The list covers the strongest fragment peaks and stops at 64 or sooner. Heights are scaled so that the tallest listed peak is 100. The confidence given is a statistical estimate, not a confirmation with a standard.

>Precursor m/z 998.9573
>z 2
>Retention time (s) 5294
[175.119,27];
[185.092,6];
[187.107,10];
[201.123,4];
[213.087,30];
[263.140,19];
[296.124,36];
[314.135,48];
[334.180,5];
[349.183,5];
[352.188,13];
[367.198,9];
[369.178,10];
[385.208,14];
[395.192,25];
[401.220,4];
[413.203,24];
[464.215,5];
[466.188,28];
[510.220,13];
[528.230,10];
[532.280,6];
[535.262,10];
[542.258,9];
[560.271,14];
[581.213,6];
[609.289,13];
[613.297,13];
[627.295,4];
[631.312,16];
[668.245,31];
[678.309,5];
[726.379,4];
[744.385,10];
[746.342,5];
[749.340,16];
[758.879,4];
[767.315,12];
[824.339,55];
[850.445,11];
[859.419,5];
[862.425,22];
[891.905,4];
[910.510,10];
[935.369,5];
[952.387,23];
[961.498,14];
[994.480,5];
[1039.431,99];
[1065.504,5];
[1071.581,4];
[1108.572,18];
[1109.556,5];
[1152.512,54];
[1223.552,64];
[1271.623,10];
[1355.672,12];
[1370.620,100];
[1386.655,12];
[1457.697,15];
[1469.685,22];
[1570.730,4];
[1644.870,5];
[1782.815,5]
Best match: DVPDTVFALSQGVSDC[Carbamidomethyl]MR
Reliability: very high, 99%
Theoretical neutral mass: 1995.9030 Da
Precursor error: -1.5 ppm
Bond coverage: 14 of 17
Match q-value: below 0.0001
Taxon: Myxococcus xanthus
Peak annotations: 175.119 (y1), 185.092 (int(PD-CO)), 187.107 (a2), 201.123 (int(TV)), 213.087 (int(PD)), 296.124 (int(PDT-H2O)), 314.135 (int(PDT)), 413.203 (int(VPDT)), 466.188 (y3), 510.220 (b5-H2O), 528.230 (b5), 560.271 (int(PDTVF)), 581.213 (y4), 609.289 (b6-H2O), 627.295 (b6), 631.312 (int(PDTVFA)), 668.245 (y5), 767.315 (y6), 824.339 (y7), 891.905 (y16²⁺), 935.369 (y8-NH3), 952.387 (y8), 1039.431 (y9), 1152.512 (y10), 1223.552 (y11), 1370.620 (y12), 1469.685 (y13), 1570.730 (y14), 1782.815 (y16)

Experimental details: Organism: Myxococcus xanthus DK 1622. Sample details: strain: DK1622 derivative. Digestion: trypsin. Spectra from Q Exactive.